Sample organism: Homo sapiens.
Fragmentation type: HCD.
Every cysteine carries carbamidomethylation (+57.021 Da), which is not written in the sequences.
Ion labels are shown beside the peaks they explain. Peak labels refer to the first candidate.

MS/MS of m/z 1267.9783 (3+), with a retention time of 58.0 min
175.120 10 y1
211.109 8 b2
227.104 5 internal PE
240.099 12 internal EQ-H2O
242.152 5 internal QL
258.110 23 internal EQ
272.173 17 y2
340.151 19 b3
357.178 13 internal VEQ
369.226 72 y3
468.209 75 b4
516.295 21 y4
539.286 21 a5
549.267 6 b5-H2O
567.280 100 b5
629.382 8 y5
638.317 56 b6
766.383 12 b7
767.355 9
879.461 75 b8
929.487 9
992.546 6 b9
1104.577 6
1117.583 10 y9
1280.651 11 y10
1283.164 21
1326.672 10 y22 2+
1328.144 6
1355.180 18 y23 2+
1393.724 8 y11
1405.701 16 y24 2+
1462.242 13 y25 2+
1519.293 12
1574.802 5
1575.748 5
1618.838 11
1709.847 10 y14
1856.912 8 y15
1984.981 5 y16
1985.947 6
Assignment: [Gln->pyro-Glu]-QVEQVAQLLTGSPELQLQFSNDIYSTYHLFPPR
Confidence: very strong
Other candidates: n/a
Mass error: +2.1 ppm | Explained intensity: 88% | Bond coverage: 21 of 32 | From protein: m7GpppX diphosphatase (DCPS, Q96C86) | Residues the ladder does not order: Q1-V2, S12-L17, S20-D22, S25-H28